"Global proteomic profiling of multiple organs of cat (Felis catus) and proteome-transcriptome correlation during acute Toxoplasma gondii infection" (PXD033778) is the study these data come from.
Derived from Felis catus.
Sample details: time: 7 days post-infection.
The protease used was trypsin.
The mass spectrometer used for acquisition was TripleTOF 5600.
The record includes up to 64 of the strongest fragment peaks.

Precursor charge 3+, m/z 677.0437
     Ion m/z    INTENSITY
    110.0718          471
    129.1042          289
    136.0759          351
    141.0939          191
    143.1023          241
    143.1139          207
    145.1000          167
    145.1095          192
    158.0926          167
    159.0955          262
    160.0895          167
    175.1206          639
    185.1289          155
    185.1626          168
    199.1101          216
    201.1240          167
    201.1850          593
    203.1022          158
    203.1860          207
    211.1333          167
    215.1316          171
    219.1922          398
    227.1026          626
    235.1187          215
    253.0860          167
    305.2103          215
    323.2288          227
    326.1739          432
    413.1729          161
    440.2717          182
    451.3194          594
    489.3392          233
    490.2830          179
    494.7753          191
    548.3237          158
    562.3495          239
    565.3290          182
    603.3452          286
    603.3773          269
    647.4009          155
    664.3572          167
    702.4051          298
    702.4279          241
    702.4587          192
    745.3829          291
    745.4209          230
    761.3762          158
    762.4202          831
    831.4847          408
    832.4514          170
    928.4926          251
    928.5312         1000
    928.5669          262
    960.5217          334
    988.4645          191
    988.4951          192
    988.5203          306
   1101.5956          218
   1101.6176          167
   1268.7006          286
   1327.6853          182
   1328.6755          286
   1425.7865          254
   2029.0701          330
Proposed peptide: [+304.2054]-WRDPELPEVLAMLR, 99%
Formula: C85[13C]7H149N24[15N]O24S; Error: -2.0 ppm; Intensity explained: 31%; Cleavages seen: 8 of 13; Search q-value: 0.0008; Organism: Felis catus; Observed mass: 2028.109 Da; Order not fixed by the main ion series: W1-R2, P4-E5, V9-L10, A11-L13
Fragment assignments: 928.5312: y8, 762.4202: b3, 175.1206: y1, 326.1739: PEV internal, 831.4847: y7, 960.5217: a5, 988.5203: b5, 745.3829: b3-NH3, 702.4279: y6, 1101.5956: b6, 1327.6853: b8, 490.2830: y4, 158.0926: y1-NH3, 664.3572: b8^2, 647.4009: b2